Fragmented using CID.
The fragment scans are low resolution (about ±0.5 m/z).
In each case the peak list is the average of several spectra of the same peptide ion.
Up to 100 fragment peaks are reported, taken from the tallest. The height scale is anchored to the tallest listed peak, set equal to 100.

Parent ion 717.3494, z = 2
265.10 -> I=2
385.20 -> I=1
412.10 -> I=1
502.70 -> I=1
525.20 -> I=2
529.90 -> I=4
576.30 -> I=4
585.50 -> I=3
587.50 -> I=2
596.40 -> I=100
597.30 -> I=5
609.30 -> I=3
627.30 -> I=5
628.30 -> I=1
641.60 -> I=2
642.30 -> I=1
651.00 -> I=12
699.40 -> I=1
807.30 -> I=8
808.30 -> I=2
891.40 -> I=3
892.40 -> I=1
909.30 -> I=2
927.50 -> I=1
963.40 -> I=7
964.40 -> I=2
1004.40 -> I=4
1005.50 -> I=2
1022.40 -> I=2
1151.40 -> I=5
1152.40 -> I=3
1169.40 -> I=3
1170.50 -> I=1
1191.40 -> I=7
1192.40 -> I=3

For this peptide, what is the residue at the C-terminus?
Aspartate (D).

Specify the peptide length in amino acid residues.
Its length is 12 residues.

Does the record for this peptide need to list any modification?
Nope.

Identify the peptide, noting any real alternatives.
EIPMRPGQLFMD
Match confidence: 0.99
Other possibilities: none found

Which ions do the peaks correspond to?
265.10 -> y2, 412.10 -> y3, 525.20 -> y4, 596.40 -> y10++, 609.30 -> b5-H2O, 627.30 -> b5, 628.30 -> b5 isotope, 651.00 -> b11++, 807.30 -> y7, 808.30 -> y7 isotope, 891.40 -> b8-H2O, 963.40 -> y8, 964.40 -> y8 isotope, 1004.40 -> b9-H2O, 1151.40 -> b10-H2O, 1169.40 -> b10, 1170.50 -> b10 isotope, 1191.40 -> y10, 1192.40 -> y10 isotope

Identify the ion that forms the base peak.
m/z 596.40, ion y10++, the last 10 residues (PMRPGQLFMD), charge 2+.